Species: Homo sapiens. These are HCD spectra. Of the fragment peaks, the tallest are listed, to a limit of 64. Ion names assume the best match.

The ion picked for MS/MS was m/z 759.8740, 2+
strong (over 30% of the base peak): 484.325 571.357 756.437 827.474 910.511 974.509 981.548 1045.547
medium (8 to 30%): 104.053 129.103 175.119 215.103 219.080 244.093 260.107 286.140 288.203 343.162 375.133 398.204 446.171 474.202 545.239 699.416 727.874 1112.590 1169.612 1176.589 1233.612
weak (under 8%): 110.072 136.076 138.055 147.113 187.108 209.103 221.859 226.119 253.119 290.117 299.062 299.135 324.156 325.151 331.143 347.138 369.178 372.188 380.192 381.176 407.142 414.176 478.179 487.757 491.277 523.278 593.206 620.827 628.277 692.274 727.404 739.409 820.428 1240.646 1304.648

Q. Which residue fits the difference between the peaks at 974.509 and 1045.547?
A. Observed difference: 71.038. Matching residue: alanine (A). Residue mass: 71.037.

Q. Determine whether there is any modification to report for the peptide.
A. Yes. To report: oxidation on M7.

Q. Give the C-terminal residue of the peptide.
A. R = arginine.

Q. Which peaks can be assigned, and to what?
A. 175.119 = y1 +R, 288.203 = y2 +L, 484.325 = y4 +PV, 571.357 = y5 +S, 699.416 = y6 +Q, 756.437 = y7 +G, 827.474 = y8 +A, 974.509 = y9 +M[+15.9949], 487.757 = y9^2, 1045.547 = y10 +A, 523.278 = y10^2, 1176.589 = y11 +M, 1233.612 = y12 +G, 1304.648 = y13 +A, 215.103 = b2 +VD, 286.140 = b3 +A, 343.162 = b4 +G, 474.202 = b5 +M, 545.239 = b6 +A, 692.274 = b7 +M[+15.9949], 739.409 = y7-NH3, 910.511 = y9-CH4SO, 981.548 = y10-CH4SO, 491.277 = y10-CH4SO^2, 1112.590 = y11-CH4SO, 1169.612 = y12-CH4SO, 1240.646 = y13-CH4SO, 325.151 = b4-H2O, 628.277 = b7-CH4SO, 187.108 = a2, 727.874 = precursor-CH4SO^2, 219.080 = int. AM[+15.9949], 244.093 = int. DAG, 260.107 = int. AGM, 290.117 = int. AM[+15.9949]A, 331.143 = int. AGMA, 347.138 = int. AM[+15.9949]AG, 375.133 = int. DAGM, 407.142 = int. GMAM[+15.9949], 104.053 = immonium M

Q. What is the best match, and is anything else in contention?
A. {"VDAGMAM[+15.9949]AGQSPVLR": 0.99}

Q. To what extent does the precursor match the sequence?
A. m/z (calc) = 759.8738; error = +0.3 ppm.

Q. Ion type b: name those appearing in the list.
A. b2, b3, b4, b5, b6 and b7.